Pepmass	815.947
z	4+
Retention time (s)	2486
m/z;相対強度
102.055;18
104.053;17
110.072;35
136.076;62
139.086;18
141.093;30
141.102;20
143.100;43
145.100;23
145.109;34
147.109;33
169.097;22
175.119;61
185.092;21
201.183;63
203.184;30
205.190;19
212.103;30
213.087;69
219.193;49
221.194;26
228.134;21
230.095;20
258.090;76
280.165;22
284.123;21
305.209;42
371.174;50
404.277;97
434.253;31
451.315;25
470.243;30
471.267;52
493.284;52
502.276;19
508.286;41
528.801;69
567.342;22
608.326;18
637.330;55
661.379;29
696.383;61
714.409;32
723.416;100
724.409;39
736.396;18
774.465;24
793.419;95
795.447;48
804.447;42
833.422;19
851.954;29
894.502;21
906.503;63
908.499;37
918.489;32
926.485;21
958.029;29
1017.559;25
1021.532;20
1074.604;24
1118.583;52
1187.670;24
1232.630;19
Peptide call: (+304.21)-VYEVMSK(+304.21)PC(+57.02)IVINPDLGVEYVAR isolated at M+1
Confidence: 0.98
Molecular formula: C133[13C]14H239N35[15N]2O41S2
Explained intensity: 55%
Bond coverage: 18 of 22
Taxon: Microcystis aeruginosa
Order taken from the database: S6-K7, P8-C9, Y20-A22
Annotated peaks:
- 102.06: imm E
- 104.05: imm M
- 136.08: imm Y
- 175.12: y1
- 185.09: internal PD-CO
- 212.10: internal NP
- 213.09: internal PD
- 228.13: internal IN
- 230.10: internal PC(+57.02)-CO
- 258.09: internal PC(+57.02)
- 371.17: internal PC(+57.02)I
- 404.28: b1
- 470.24: internal PC(+57.02)IV
- 508.29: y4
- 567.34: b2
- 637.33: y5
- 696.38: b3
- 714.41: b7-H2O(2+)
- 723.42: b7(2+)
- 736.40: y6
- 793.42: y7
- 795.45: b4
- 851.95: b9(2+)
- 906.50: y8
- 908.50: b10(2+)
- 926.49: b5
- 958.03: b11(2+)
- 1021.53: y9
- 1118.58: y10
- 1232.63: y11

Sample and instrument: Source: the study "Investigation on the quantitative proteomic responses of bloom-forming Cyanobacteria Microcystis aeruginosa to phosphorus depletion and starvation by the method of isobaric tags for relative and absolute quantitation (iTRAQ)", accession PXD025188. The material is from Microcystis aeruginosa. Cells ground in liquid nitrogen, TCA/acetone precipitation, SDT lysis, FASP trypsin digestion, 8-plex iTRAQ labelling, pooled, SCX fractionation into 15 fractions, C18 nanoLC-MS/MS (60 min) on Q Exactive, positive mode, top-10 HCD. The sample: strain: FACHB-905; material: cells; medium: BG-11 with varied phosphorus; time: 7 days; mixed conditions: phosphorus 5.4 mg/L (2 replicates), 0.054 mg/L (3 replicates), 0 mg/L (3 replicates); fraction: SCX fraction 9. Digest: trypsin. The measurements used Q Exactive HF as the mass spectrometer and HCD for fragmentation.